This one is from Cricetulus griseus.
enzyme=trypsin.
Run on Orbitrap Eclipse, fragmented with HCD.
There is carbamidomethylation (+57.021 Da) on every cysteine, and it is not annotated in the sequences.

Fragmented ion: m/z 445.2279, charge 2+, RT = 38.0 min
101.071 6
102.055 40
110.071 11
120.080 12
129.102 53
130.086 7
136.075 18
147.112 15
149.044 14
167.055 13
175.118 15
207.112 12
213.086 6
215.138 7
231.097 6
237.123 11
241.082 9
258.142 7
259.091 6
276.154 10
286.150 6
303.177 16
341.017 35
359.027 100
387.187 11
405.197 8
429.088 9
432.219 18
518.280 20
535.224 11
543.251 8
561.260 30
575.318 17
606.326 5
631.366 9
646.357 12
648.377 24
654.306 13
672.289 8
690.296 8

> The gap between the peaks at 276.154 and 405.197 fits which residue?
Observed 129.043, residue mass 129.043, matched to glutamate (E).

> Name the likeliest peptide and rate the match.
EEILEEK (99%)

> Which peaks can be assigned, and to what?
a1: 102.055
y1-H2O: 129.102
y1-NH3: 130.086
y1: 147.112
a2: 231.097
b2-H2O: 241.082
y2-H2O: 258.142
b2: 259.091
y2: 276.154
y3-H2O: 387.187
y3: 405.197
y4: 518.280
y5: 631.366
Looks chimeric with: KLFADAEEEQR (3+, m/z 445.89): y1 175.118, y2 303.177, y3 432.219, y4 561.260, b5 575.318, b6 646.357